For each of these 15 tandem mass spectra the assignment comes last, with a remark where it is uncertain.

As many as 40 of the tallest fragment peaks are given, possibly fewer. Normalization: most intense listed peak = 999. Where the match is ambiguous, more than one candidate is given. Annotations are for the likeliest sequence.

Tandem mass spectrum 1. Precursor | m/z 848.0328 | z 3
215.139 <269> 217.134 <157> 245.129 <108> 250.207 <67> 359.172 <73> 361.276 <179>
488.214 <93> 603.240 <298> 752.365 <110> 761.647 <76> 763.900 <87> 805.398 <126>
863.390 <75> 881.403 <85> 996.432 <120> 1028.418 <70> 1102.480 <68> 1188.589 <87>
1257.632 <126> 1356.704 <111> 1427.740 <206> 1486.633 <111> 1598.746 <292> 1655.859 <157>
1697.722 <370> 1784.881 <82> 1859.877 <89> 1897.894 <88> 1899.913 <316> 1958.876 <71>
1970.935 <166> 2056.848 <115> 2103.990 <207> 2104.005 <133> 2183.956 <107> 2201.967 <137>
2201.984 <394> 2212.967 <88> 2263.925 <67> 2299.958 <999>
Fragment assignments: none made
Proposed peptide: none found

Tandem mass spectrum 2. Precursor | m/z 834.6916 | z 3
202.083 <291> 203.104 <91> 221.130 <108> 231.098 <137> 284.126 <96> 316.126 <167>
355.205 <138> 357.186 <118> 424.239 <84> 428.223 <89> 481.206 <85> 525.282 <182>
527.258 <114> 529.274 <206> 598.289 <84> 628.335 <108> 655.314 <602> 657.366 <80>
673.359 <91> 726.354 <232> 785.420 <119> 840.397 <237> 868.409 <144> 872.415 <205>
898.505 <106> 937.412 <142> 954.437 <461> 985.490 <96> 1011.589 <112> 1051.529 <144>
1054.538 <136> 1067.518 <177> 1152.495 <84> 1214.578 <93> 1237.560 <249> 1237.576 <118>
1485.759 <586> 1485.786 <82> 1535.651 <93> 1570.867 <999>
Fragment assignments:
  284.13 internal PGE
  355.21 y3
  527.26 y5
  598.29 y6
  655.31 y7
  726.35 y8
  840.40 y9
  868.41 y17-NH3 2+
  937.41 y10-NH3
  954.44 y10
  1067.52 y11
  1214.58 y12
Proposed peptide: GNPGEQS(ph)PSPEQFINNAGAGDSSR(+6)
Conf.: 50%
Runners-up: GNPGEQSPS(ph)PEQFINNAGAGDSSR(+6) - 40%
Localization is not certain.

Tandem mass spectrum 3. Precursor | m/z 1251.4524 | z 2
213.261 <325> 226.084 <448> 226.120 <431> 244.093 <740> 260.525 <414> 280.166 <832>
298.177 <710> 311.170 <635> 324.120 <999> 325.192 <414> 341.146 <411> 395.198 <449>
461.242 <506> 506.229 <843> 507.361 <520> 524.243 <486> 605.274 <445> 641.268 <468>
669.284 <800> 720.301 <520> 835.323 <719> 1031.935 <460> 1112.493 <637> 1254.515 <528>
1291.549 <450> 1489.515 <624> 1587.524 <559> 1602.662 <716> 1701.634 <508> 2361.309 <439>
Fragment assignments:
  226.08 b2-H2O
  244.09 b2
  280.17 internal PVT-H2O
  298.18 internal PVT
  311.17 y2
  324.12 b3-NH3
  341.15 b3
  461.24 internal PVTY
  605.27 y4
  720.30 y5
  835.32 y6
  1587.52 y12-H3PO4
Proposed peptide: QDPVTYIS(ph)ET(ph)DEEDDFM(ox)C(cam)K(+4)
Conf.: 70%
Runners-up: QDPVTY(ph)IS(ph)ETDEEDDFM(ox)C(cam)K(+4) - 10%; QDPVTY(ph)ISET(ph)DEEDDFM(ox)C(cam)K(+4) - 5%
Localization is not certain.

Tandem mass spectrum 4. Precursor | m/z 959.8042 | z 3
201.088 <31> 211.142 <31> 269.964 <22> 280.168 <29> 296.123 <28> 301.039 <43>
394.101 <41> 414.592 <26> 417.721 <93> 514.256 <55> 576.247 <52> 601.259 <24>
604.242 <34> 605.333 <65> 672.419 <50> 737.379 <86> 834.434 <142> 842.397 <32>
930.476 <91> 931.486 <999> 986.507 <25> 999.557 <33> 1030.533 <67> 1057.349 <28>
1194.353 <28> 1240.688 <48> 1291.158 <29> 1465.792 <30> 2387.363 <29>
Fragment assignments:
  201.09 b2
  394.10 internal PES(ph)
  417.72 y8 2+
  514.26 b5
  604.24 internal PES(ph)PI
  737.38 y7
  834.43 y8
  931.49 y9
  1240.69 y12
Proposed peptide: EAEALLQSMGLTPES(ph)PIVPPPMSPSSK(+4)
Conf.: 25%
Runners-up: EAEALLQSMGLT(ph)PESPIVPPPMSPSSK(+4) - 25%; EAEALLQS(ph)MGLTPESPIVPPPMSPSSK(+4) - 5%
Localization is not certain.

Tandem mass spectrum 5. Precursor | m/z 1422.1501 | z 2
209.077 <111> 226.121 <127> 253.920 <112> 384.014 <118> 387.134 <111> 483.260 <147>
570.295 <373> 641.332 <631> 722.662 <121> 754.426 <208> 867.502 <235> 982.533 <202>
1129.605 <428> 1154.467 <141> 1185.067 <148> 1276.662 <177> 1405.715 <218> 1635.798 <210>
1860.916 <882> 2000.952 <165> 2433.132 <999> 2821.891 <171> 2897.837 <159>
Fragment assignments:
  226.12 internal QP
  483.26 y4
  570.30 y5
  641.33 y6
  754.43 y7
  867.50 y8
  982.53 y9
  1129.61 y10
  1276.66 y11
  1405.72 y12
  1635.80 y14
  1860.92 y16
  2000.95 y18-H3PO4
  2433.13 y22-H3PO4
Proposed peptide: IAQPSM(ox)TAS(ph)PQTEEFFDLIASSQSR(+6)
Conf.: 80%
Runners-up: IAQPS(ph)M(ox)TASPQTEEFFDLIASSQSR(+6) - 10%; IAQPSM(ox)T(ph)ASPQTEEFFDLIASSQSR(+6) - 5%
Localization is not certain.

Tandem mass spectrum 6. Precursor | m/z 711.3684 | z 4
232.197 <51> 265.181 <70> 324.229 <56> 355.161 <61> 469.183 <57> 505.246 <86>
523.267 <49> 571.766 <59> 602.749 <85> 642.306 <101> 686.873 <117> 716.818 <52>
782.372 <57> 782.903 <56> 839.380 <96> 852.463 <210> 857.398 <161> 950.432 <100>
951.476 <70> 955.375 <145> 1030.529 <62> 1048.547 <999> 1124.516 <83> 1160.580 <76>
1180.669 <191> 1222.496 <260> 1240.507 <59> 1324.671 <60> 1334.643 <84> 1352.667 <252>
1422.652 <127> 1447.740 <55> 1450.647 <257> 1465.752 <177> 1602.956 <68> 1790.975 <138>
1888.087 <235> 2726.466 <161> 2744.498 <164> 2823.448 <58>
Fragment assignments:
  232.20 internal VK(+4)
  265.18 y2
  324.23 internal PLL
  469.18 b8-H2O 2+
  505.25 b5-H3PO4
  523.27 y4
  571.77 b11-H3PO4 2+
  642.31 b6-H3PO4
  686.87 precursor-H3PO4 4+
  716.82 b13-H2O 2+
  782.37 b14 2+
  857.40 b8-H3PO4
  955.38 b8
  1030.53 y9-H2O
  1048.55 y9
  1180.67 y10
  1222.50 b11-H2O
  1240.51 b11
  1352.67 b13-H3PO4
  1422.65 a13
  1450.65 b13
  1465.75 b14-H3PO4
  1602.96 y14
  1888.09 y17
Proposed peptide: R(+6)TGS(ph)DHTNPTSPLLVK(+4)PSDLLEENK(+4)
Conf.: 55%
Runners-up: R(+6)T(ph)GSDHTNPTSPLLVK(+4)PSDLLEENK(+4) - 30%
Localization is not certain.

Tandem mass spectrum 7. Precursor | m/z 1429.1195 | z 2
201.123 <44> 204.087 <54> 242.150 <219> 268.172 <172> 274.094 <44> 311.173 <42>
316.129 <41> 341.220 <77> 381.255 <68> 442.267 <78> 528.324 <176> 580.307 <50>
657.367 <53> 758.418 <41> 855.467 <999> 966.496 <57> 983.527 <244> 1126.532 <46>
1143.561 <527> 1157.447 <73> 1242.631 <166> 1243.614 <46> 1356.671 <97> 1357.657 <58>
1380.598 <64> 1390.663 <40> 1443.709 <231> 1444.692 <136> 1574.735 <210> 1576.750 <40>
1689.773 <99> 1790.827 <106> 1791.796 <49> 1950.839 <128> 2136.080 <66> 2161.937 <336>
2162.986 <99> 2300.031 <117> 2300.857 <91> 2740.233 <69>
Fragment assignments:
  201.12 internal VT
  242.15 b2
  268.17 y2
  341.22 b3
  381.26 y3
  442.27 b4
  528.32 y4
  657.37 y5
  758.42 y6
  855.47 y7
  966.50 y8-NH3
  983.53 y8
  1126.53 y9-NH3
  1143.56 y9
  1242.63 y10
  1356.67 y11
  1443.71 y12
  1574.74 y13
  1689.77 y14
  1790.83 y15
  1950.84 y16
  2161.94 y18
Proposed peptide: LQVTSS(ph)PNC(cam)TDMSNVC(cam)QPTEFISR(+6)
Conf.: 80%
Runners-up: LQVTS(ph)SPNC(cam)TDMSNVC(cam)QPTEFISR(+6) - 20%
Localization is not certain.

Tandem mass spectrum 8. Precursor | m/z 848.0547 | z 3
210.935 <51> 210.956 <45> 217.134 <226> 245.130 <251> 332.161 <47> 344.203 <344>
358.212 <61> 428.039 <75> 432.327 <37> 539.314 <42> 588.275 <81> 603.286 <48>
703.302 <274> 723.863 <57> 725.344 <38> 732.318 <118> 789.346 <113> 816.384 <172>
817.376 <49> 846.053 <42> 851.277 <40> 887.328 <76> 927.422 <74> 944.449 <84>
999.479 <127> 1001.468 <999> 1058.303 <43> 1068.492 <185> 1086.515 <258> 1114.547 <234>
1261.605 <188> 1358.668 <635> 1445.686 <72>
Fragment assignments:
  217.13 internal PF-CO
  245.13 internal PF
  332.16 internal SPF
  344.20 y2
  358.21 internal PFL
  588.28 y4
  603.29 b5-H3PO4
  703.30 y5
  732.32 b6-H3PO4
  789.35 b7-H3PO4
  816.38 y6
  887.33 b7
  927.42 y7-NH3
  944.45 y7
  999.48 b9-H3PO4
  1001.47 y8
  1086.52 b10-H3PO4
  1114.55 y9
  1261.61 y10
  1358.67 y11
  1445.69 y12
Proposed peptide: YIS(ph)QEEGPLSPFLGQLDEDYR(+6)
Conf.: 99%

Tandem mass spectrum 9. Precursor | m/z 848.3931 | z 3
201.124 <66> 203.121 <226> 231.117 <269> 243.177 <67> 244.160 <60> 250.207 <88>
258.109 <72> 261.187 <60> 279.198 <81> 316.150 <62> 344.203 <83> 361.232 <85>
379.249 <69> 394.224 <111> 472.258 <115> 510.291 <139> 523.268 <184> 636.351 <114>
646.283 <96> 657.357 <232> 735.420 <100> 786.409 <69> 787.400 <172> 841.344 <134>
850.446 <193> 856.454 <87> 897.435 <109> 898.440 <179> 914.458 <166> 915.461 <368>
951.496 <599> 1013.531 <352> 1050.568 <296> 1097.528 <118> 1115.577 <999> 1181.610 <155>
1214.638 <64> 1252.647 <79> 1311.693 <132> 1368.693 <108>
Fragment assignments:
  203.12 a2
  231.12 b2
  258.11 internal GEA
  261.19 y2-H2O
  279.20 y2
  316.15 internal VTD
  344.20 b3
  394.22 y3
  472.26 b4
  523.27 y4
  636.35 y5
  735.42 y6
  850.45 y7
  951.50 y8
  1050.57 y9
  1181.61 y10
  1252.65 y11
Proposed peptide: MVIQGPSS(ph)PQGEAMVTDVLEDQK(+4)
Conf.: 75%
Runners-up: MVIQGPS(ph)SPQGEAMVTDVLEDQK(+4) - 25%
Localization is not certain.

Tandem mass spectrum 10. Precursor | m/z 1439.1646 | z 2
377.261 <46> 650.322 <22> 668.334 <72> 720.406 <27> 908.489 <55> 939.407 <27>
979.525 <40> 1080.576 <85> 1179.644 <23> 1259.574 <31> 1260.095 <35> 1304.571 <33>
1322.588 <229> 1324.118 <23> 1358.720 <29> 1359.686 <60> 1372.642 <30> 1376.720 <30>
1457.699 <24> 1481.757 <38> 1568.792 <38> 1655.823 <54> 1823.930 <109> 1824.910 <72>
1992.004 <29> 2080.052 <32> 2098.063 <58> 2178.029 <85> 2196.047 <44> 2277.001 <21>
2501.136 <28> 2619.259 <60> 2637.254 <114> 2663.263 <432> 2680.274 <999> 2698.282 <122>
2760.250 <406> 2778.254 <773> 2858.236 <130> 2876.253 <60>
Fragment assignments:
  377.26 y3
  720.41 y6
  908.49 y8
  979.53 y9
  1080.58 y10
  1179.64 y11
  1376.72 y13-H2O
  1481.76 y14
  1568.79 y15
  1655.82 y16
  1823.93 y18
  1992.00 y20
Proposed peptide: QLSTSSDS(ph)PAPASSSSQVTASTSQQPVR(+6)
Conf.: 35%
Runners-up: QLSTSS(ph)DSPAPASSSSQVTASTSQQPVR(+6) - 20%; QLSTS(ph)SDSPAPASSSSQVTASTSQQPVR(+6) - 15%; QLS(ph)TSSDSPAPASSSSQVTASTSQQPVR(+6) - 10%
Localization is not certain.

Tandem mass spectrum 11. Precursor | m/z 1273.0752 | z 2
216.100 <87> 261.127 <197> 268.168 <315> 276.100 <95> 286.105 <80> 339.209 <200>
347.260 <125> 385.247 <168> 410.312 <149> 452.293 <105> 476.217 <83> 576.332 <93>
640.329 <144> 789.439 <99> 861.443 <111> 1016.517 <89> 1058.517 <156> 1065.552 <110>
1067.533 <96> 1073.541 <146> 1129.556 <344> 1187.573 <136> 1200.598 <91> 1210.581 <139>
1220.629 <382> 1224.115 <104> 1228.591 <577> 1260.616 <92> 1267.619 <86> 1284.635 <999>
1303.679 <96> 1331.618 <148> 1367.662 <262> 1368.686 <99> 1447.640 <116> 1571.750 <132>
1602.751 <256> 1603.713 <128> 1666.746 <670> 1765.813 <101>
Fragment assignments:
  268.17 y2
  339.21 y3
  385.25 b4
  452.29 y4
  1016.52 y10
  1073.54 y11
  1187.57 y13
  1220.63 y14-CH4SO
  1260.62 b13-H3PO4
  1267.62 y14-NH3
  1284.64 y14
  1367.66 y15-H3PO4
  1447.64 y15-H2O
  1571.75 y17-H3PO4
Proposed peptide: ATLVESSTSGFT(ph)PGGGGSSVSM(ox)IASR(+6)
Conf.: 90%

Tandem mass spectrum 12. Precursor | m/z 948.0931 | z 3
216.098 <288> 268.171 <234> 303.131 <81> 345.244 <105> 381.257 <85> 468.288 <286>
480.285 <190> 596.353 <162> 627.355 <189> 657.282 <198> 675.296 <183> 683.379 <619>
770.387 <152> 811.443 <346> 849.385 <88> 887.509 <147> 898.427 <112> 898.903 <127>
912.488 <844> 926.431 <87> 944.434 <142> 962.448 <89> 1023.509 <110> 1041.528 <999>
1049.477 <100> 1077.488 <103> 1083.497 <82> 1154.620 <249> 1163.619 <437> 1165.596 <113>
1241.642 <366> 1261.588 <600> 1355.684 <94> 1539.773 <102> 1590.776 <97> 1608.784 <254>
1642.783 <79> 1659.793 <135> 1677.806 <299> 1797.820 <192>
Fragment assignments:
  216.10 b2
  268.17 y2
  303.13 b3
  381.26 y3
  468.29 y4
  596.35 y5
  657.28 b7-H2O
  675.30 b7
  683.38 y6
  770.39 y14 2+
  811.44 y7
  912.49 y8
  944.43 b10-H2O
  962.45 b10
  1023.51 y9-H2O
  1041.53 y9
  1049.48 b11
  1154.62 y10
  1241.64 y11
  1261.59 y24-H2O 2+
  1355.68 y12
  1539.77 y14
  1608.78 y15-H3PO4
Proposed peptide: SQSSEGVSSLSSS(ph)PSNSLETQSQSLSR(+6)
Conf.: 85%
Runners-up: SQSSEGVSSLSS(ph)SPSNSLETQSQSLSR(+6) - 10%
Localization is not certain.

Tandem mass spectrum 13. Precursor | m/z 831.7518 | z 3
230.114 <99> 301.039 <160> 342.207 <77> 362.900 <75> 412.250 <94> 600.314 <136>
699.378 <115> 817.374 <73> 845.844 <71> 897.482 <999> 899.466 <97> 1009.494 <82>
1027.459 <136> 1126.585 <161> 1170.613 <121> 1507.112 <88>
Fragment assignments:
  230.11 internal TQ
  342.21 b3
  412.25 y3
  600.31 y5
  699.38 y6
  897.48 y8
  1027.46 b9
  1126.59 y10
  1170.61 b11-H3PO4
Proposed peptide: LLDFGS(ph)LSNLQVTQPTVGMNFK(+4)
Conf.: 50%
Runners-up: LLDFGSLS(ph)NLQVTQPTVGMNFK(+4) - 40%
Localization is not certain.

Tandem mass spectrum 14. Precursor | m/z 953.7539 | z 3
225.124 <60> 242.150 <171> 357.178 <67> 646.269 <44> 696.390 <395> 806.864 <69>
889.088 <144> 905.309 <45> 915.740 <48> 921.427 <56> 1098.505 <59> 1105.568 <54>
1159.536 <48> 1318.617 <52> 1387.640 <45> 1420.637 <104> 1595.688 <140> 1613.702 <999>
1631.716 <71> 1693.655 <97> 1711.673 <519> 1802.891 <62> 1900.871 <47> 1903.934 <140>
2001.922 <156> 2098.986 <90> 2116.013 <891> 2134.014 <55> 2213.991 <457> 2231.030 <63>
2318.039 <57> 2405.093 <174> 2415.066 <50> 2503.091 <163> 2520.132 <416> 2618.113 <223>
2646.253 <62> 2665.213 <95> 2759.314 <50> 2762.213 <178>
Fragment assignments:
  225.12 b2-NH3
  242.15 b2
  357.18 b3
  646.27 b6
  696.39 y6
  1098.51 y20-H2O 2+
  1159.54 y22-H3PO4 2+
  1802.89 y17-H3PO4
  1900.87 y17
  1903.93 y18-H3PO4
  2001.92 y18
  2116.01 y20-H3PO4
  2213.99 y20
  2231.03 y21-H3PO4
  2405.09 y23-H3PO4
  2503.09 y23
  2520.13 y24-H3PO4
  2618.11 y24
Proposed peptide: LQDSSDPDTGSEEEGSSR(+6)LS(ph)PPHSPR(+6)
Conf.: 60%
Runners-up: LQDSSDPDTGSEEEGSS(ph)R(+6)LSPPHSPR(+6) - 10%; LQDSSDPDTGSEEEGS(ph)SR(+6)LSPPHSPR(+6) - 10%; LQDSSDPDTGS(ph)EEEGSSR(+6)LSPPHSPR(+6) - 5%
Localization is not certain.

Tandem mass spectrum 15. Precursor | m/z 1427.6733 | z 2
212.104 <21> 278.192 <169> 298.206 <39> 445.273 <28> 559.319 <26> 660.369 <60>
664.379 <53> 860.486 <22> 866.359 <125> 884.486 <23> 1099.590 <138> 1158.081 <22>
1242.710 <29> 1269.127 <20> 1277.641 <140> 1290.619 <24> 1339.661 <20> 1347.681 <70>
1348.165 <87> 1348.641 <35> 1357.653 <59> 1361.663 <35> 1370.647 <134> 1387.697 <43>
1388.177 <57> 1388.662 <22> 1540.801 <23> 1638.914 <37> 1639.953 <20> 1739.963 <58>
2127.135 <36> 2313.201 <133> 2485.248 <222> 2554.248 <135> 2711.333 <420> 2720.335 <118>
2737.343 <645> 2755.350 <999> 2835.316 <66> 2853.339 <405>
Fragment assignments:
  298.21 y2
  445.27 y3
  559.32 y4
  660.37 y5
  860.49 y7
  1099.59 y19 2+
  1242.71 y11
  1277.64 y23-H3PO4 2+
  1638.91 y14
  1739.96 y15
  2127.14 y18
  2313.20 y20
  2485.25 y22
  2554.25 y23-H3PO4
Proposed peptide: TTS(ph)GDDAC(cam)NLTSFR(+6)PATLTVTNFFK(+4)
Conf.: 90%
Runners-up: T(ph)TSGDDAC(cam)NLTSFR(+6)PATLTVTNFFK(+4) - 5%
Localization is not certain.

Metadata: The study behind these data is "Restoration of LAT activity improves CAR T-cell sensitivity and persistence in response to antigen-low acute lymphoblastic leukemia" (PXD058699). Sample: Homo sapiens. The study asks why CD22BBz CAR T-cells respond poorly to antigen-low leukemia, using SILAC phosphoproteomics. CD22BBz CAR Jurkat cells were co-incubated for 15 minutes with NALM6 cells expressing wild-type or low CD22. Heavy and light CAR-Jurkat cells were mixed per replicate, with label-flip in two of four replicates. The protease here was trypsin. Data acquired on Q Exactive HF-X. Charge deconvolution was applied to those fragments whose charge was readable.